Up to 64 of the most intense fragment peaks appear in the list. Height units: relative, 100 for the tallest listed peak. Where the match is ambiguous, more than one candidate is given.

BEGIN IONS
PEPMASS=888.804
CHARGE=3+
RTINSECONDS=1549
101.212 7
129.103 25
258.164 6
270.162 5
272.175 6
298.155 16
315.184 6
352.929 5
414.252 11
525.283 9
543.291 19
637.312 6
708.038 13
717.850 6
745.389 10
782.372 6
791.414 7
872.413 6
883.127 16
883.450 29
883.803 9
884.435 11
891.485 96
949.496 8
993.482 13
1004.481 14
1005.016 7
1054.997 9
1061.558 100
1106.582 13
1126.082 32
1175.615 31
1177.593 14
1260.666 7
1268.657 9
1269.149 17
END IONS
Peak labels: 891.49 y15++, 1061.56 y18++, 1126.08 y19++, 1175.62 y20++, 1268.66 y21++, 315.18 b2, 414.25 b3, 543.29 b4, 883.45 b7, 298.16 b2-NH3, 525.28 b4-H2O, 883.13 precursor-NH3+++, 1269.15 y21++ isotope
Peptide candidates: {"KWVEPQDPEVAKAIELEENRQR": 0.60}
Observed mass: 2663.390 Da

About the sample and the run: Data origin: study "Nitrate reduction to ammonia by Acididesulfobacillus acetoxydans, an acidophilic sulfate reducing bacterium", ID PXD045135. Species of origin: Acididesulfobacillus acetoxydans. Sample details: strain: DSM 29876; material: cells; medium: anoxic basal medium with glycerol and yeast extract; time: mid-exponential phase; treatment: sulfate as electron acceptor (20 mM sulfate). Digested with trypsin. Which instrument and fragmentation? Orbitrap Exploris 480 and HCD.